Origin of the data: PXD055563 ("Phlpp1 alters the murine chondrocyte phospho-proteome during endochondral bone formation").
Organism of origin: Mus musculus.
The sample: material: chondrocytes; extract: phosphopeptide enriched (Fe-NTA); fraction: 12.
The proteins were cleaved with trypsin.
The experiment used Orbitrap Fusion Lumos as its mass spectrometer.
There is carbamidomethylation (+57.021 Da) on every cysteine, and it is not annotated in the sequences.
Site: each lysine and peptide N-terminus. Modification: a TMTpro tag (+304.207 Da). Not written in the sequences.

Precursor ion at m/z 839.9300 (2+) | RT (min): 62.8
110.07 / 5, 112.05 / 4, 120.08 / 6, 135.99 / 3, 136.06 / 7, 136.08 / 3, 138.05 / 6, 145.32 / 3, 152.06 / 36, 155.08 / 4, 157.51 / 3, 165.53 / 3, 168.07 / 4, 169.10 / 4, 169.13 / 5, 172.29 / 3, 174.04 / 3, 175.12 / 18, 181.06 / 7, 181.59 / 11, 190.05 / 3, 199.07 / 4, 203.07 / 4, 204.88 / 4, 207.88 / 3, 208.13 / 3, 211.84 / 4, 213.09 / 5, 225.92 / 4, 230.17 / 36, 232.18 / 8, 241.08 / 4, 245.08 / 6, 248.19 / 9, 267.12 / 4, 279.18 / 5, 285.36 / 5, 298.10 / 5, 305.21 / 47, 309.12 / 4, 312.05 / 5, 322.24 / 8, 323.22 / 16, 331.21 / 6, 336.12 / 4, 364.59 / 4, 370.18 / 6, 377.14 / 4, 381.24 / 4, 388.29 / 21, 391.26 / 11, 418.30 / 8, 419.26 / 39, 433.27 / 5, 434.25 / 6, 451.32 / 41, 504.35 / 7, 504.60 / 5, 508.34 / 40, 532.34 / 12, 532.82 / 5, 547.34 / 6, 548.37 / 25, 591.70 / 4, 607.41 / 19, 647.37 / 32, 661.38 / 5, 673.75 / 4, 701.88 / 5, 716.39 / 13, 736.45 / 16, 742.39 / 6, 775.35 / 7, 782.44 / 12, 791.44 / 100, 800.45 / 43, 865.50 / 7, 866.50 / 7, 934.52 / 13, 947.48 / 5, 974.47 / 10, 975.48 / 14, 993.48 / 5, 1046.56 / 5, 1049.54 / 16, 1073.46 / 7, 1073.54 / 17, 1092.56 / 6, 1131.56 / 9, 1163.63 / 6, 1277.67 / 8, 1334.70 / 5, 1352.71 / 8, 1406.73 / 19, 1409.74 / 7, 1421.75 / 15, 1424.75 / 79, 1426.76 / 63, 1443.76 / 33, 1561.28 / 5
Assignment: NIDS[+79.9663]EEVGK
Est. probability: 99%
Next best: none
Modifications: phosphorylation on S4 | Theoretical neutral mass: 1677.8472 Da | Matched intensity: 28% | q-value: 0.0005 | Protein's organism: Mus musculus | Neutral mass: 1677.845 Da | Order not shown by the fragments: none
Assigned peaks: 451.32 y1, 508.34 y2, 607.41 y3, 736.45 y4, 865.50 y5, 419.26 b1, 532.34 b2, 647.37 b3, 934.52 y6-H3PO4, 1049.54 y7-H3PO4, 716.39 b4-H3PO4, 974.47 b6-H3PO4, 1073.54 b7-H3PO4, 391.26 a1, 504.35 a2, 305.21 tag ion, 866.50 y5 13C